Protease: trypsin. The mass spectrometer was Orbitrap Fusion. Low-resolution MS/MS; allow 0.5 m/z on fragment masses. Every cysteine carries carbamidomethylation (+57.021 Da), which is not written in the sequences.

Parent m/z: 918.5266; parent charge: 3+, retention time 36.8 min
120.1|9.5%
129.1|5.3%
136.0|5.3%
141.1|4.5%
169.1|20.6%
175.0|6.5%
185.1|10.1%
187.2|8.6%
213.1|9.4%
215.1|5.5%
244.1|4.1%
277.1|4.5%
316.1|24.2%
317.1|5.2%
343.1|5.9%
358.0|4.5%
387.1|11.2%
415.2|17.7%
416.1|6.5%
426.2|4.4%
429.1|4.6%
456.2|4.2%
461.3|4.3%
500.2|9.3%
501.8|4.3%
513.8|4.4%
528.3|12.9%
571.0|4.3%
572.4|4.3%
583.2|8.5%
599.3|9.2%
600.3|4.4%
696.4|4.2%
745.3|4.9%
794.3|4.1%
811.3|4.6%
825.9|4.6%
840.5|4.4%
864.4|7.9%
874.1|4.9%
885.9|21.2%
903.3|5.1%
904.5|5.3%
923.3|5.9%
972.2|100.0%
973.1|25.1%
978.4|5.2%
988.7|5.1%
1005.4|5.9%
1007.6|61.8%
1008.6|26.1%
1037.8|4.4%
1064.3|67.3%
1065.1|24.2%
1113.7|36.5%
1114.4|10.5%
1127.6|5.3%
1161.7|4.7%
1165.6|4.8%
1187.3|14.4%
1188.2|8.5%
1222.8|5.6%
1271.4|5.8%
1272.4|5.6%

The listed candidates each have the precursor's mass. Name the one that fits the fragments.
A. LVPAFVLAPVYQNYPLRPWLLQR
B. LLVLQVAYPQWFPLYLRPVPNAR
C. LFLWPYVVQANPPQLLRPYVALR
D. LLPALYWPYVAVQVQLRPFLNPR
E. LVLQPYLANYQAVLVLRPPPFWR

A: LVPAFVLAPVYQNYPLRPWLLQR. Series b and y, matched ions: 15 for A, 3 for B, 2 for C, 2 for D and 4 for E.

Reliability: confident
Peak labels: y1 at 175.0 | y13^2 at 874.1 | y13^3 at 583.2 | y15^2 at 972.2 | y17^2 at 1064.3 | y18^2 at 1113.7 | y19^2 at 1187.3 | y20^2 at 1222.8 | y21^2 at 1271.4 | b2 at 213.1 | b5 at 528.3 | b8 at 811.3 | a2 at 185.1 | a5 at 500.2 | a6 at 599.3 | b10 or y16^2 at 1007.6 | imm(F) at 120.1 | imm(Y) at 136.0